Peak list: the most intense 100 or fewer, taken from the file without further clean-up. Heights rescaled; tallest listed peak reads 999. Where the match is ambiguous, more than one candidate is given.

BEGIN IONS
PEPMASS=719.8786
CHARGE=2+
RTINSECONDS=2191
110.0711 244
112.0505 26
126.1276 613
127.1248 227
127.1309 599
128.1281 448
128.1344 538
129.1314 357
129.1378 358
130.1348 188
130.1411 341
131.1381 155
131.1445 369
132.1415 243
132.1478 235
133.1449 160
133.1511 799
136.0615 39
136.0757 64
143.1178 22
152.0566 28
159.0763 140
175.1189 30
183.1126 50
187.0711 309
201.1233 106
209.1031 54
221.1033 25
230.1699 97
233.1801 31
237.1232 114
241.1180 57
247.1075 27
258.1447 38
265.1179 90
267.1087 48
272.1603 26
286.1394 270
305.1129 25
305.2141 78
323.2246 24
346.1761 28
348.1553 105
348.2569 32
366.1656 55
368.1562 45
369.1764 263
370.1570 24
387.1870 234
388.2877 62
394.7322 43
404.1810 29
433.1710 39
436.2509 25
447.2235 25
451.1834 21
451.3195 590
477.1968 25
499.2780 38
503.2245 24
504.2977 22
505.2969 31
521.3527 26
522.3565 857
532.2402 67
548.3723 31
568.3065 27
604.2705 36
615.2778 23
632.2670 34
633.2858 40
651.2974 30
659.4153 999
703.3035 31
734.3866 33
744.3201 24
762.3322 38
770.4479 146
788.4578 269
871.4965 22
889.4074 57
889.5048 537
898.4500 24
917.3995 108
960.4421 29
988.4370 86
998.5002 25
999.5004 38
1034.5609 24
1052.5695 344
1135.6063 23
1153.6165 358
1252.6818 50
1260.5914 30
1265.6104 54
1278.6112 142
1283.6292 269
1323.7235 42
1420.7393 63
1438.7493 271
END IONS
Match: DAVTYTEHAK[+304.2071] (0.99)
Modifications: a TMTpro tag on K10; Elemental formula: C57[13C]7H100N14[15N]2O21; Error: +0.1 ppm; Cleavages seen: 9 of 9; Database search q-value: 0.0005; Order not fixed by the main ion series: none
Interpreted peaks: imm H 110.0711, reporter 126.1276, reporter 127.1248, reporter 127.1309, reporter 128.1281, reporter 128.1344, reporter 129.1314, reporter 129.1378, reporter 130.1348, reporter 130.1411, reporter 131.1381, reporter 131.1445, reporter 132.1415, reporter 132.1478, reporter 133.1449, reporter 133.1511, imm Y 136.0757, a2+ 159.0763, internal VT-H2O 183.1126, b2+ 187.0711, internal VT 201.1233, internal HA 209.1031, internal TY-CO 237.1232, internal TY-H2O 247.1075, a3+ 258.1447, internal TY 265.1179, internal EH 267.1087, internal AVT 272.1603, b3+ 286.1394, whole tag 305.2141, internal TYT-H2O 348.1553, internal TYT 366.1656, internal TEH 368.1562, b4-H2O+ 369.1764, b4+ 387.1870, y5-H2O++ 436.2509, y1+ 451.3195, y2+ 522.3565, b5-H2O+ 532.2402, y7-H2O++ 568.3065, b6-H2O+ 633.2858, b6+ 651.2974, y3+ 659.4153, b7-H2O+ 762.3322, y4-H2O+ 770.4479, y4+ 788.4578, y5-H2O+ 871.4965, a8+ 889.4074, y5+ 889.5048, b8+ 917.3995, a9+ 960.4421, b9+ 988.4370, y6-H2O+ 1034.5609, y6+ 1052.5695, y7-H2O+ 1135.6063, y7+ 1153.6165, y8+ 1252.6818, y9+ 1323.7235, precursor+ 1438.7493

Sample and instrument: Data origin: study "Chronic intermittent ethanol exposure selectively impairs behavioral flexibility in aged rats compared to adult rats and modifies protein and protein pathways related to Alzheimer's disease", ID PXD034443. Derived from Rattus norvegicus. Experimental condition: material: hippocampus; time: aged (70 weeks old at start); extract: phosphopeptide enrichment; tmt mix: ethanol gavage and water gavage rats; fraction: 4. Cleavage enzyme: trypsin. Acquired on Q Exactive HF.